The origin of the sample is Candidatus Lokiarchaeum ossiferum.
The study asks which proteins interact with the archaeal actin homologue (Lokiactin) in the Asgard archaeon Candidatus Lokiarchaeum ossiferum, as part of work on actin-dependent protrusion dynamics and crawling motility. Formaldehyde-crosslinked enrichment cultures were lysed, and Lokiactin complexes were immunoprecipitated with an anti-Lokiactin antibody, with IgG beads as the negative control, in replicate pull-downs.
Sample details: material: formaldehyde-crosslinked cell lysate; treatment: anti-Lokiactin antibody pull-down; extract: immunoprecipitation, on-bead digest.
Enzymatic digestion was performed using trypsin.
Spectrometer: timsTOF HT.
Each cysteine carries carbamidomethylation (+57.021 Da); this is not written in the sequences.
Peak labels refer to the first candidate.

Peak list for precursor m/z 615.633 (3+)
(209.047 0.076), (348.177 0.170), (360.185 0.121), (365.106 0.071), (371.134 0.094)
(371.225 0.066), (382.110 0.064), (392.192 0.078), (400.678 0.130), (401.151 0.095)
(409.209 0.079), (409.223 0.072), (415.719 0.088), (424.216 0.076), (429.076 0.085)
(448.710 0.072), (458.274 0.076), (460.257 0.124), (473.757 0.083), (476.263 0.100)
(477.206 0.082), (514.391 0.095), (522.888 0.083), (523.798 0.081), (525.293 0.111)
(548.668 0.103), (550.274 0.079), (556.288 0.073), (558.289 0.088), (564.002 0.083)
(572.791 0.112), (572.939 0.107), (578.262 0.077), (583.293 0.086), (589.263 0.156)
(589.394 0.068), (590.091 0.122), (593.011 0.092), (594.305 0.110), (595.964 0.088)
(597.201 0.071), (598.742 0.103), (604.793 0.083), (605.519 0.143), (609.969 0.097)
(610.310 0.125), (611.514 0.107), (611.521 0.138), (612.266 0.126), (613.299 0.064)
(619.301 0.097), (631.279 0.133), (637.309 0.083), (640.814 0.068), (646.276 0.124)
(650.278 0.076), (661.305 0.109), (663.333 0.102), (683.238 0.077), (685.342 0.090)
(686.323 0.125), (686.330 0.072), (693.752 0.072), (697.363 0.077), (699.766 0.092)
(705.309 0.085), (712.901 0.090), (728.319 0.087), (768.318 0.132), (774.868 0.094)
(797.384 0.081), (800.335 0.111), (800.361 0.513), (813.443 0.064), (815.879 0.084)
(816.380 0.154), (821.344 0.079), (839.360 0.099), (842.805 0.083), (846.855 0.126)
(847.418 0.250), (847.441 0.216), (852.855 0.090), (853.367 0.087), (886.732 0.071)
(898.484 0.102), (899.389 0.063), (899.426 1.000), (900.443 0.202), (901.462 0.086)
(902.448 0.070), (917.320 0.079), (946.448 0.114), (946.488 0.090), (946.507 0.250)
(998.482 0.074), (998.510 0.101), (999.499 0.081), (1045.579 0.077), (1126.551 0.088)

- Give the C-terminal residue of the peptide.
  Arginine (R).

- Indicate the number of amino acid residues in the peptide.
  Residue count: 15.

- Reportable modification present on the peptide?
  No modification to report.

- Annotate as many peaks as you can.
  y(3)	409.223
y(4)	556.288
y(5)	685.342
y(6)	800.361
y(6)++	400.678
y(7)	899.426
y(8)	998.482
y(9)	1126.551
b(3)	371.225
b(6)++	360.185
b(7)	847.441
b(7)++	424.216
b(8)	946.507
b(8)++	473.757
b(9)	1045.579
y(3)-NH3	392.192
prec-NH3+++	609.969
int. SFNQ	477.206

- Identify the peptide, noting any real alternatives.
  KLESFNQVVDEFFSR
Confidence: fairly confident

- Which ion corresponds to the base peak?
  Peak m/z 899.426 -> y(7): the last 7 residues (VDEFFSR), charge 1+.

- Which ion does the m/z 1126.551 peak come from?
  What appears at m/z 1126.551 is y(9), namely the last 9 residues (QVVDEFFSR), charge 1+.